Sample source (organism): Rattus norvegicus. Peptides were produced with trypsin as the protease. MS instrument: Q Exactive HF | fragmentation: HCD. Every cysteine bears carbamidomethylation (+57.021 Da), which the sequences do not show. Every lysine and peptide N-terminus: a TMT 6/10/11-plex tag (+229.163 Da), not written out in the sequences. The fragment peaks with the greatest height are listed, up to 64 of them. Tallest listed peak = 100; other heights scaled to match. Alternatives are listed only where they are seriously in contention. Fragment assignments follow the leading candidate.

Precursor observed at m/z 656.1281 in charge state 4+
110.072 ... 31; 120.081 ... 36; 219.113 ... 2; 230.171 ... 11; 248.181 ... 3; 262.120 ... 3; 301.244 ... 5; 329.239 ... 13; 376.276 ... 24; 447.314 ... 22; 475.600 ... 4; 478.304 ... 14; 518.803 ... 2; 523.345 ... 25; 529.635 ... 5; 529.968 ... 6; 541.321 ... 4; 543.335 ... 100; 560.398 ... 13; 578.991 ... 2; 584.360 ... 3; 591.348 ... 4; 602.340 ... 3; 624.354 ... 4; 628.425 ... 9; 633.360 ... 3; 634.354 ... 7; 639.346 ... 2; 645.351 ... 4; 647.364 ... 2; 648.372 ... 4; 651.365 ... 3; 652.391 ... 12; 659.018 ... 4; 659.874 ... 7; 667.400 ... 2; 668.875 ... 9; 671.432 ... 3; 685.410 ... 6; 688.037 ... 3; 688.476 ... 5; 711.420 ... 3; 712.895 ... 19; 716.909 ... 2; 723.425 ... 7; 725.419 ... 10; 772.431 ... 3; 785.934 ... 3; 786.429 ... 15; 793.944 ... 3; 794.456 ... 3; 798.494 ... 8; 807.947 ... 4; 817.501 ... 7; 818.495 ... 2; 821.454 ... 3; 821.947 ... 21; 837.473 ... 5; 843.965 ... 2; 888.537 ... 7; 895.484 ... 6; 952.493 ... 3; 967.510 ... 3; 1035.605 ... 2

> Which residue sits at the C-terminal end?
Lysine, K.

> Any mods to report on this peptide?
None.

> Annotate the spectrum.
mz,ion
376.276,y1
447.314,y2
560.398,y3
817.501,y5
888.537,y6
1035.605,y7
584.360,b4
685.410,b5
798.494,b6
518.803,b8++
633.360,b10++
668.875,b11++
725.419,b12++
793.944,b13++
529.635,b13+++
602.340,b15+++
645.351,b16+++
688.037,b17+++
671.432,y4-NH3
667.400,b5-H2O
624.354,b10-H2O++
659.874,b11-H2O++
716.909,b12-NH3++
110.072,Imm-H
120.081,Imm-F
230.171,tag ion
529.968,b13+++ 13C

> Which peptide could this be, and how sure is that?
TGPVTLHTQTAIHFAEQLAK (almost certain)

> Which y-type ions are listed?
y1, y2, y3, y5, y6 and y7.

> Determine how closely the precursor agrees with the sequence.
Calculated m/z: 656.1258; error: +3.4 ppm.

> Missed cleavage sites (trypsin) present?
It has none.